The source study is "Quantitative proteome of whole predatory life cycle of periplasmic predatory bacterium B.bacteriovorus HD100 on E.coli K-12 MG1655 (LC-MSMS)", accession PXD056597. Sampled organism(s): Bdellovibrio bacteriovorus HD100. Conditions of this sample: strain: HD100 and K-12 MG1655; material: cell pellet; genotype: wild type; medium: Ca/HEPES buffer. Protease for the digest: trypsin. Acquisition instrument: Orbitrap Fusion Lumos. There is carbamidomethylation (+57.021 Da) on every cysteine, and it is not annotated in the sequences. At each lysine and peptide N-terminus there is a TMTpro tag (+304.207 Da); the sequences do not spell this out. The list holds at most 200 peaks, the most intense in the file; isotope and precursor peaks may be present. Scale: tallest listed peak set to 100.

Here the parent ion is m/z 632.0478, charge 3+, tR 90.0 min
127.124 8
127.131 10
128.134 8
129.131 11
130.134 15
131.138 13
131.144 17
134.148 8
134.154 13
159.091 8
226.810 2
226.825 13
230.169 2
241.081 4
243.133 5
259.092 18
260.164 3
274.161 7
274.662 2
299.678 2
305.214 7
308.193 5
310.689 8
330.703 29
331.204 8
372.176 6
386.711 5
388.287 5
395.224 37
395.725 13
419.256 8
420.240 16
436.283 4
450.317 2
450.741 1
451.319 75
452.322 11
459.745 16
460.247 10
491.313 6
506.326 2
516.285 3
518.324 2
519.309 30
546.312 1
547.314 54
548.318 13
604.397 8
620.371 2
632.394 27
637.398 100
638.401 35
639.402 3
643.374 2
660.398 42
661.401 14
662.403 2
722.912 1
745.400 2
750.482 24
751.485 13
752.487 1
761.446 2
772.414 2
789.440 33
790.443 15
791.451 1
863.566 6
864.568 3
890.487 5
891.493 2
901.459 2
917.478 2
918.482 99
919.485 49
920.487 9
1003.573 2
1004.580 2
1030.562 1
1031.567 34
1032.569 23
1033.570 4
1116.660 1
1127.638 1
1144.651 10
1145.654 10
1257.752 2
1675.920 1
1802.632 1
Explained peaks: y1+ +K 451.319 | y2+ +W 637.398 | y3+ +I 750.482 | y4+ +L 863.566 | b1+ +N 419.256 | b2+ +Q 547.314 | b3+ +L 660.398 | b4+ +E 789.440 | b5+ +E 918.482 | b6+ +L 1031.567 | b7+ +L 1144.651 | y2-NH3+ 620.371 | y2-NH3++ 310.689 | b3-NH3+ 643.374 | b4-NH3+ 772.414 | b5-NH3+ 901.459 | a4+ 761.446 | a5+ 890.487 | a6+ 1003.573 | a7+ 1116.660 | int(EE-H2O) 241.081 | int(LE) 243.133 | int(EE) 259.092 | int(LEE) 372.176 | imm W 159.091 | tag ion 305.214 | reporter 127.124 | reporter 127.131 | reporter 128.134 | reporter 129.131 | reporter 130.134 | reporter 131.138 | reporter 131.144 | reporter 134.148 | reporter 134.154 | y1+ iso1 452.322 | b2+ iso1 548.318 | y2+ iso1 638.401 | y2+ iso2 639.402 | b3+ iso1 661.401 | b3+ iso2 662.403 | y3+ iso1 751.485 | y3+ iso2 752.487 | b4+ iso1 790.443 | b4+ iso2 791.451 | y4+ iso1 864.568 | a5+ iso1 891.493 | b5+ iso1 919.485 | b5+ iso2 920.487 | a6+ iso1 1004.580 | b6+ iso1 1032.569 | b6+ iso2 1033.570 | b7+ iso1 1145.654
Suggested sequence: NQLEELLIWK, probability 99%
Modified residues: only the fixed ones | Mass error: -0.3 ppm | Share of listed intensity explained: 76% | Backbone bonds with an ion: 9 of 9 | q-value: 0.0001 | Source protein: Uncharacterized protein (Bd0746, Q6MPU5) | Species: Bdellovibrio bacteriovorus | Neutral mass: 1893.122 Da | Order taken from the database: none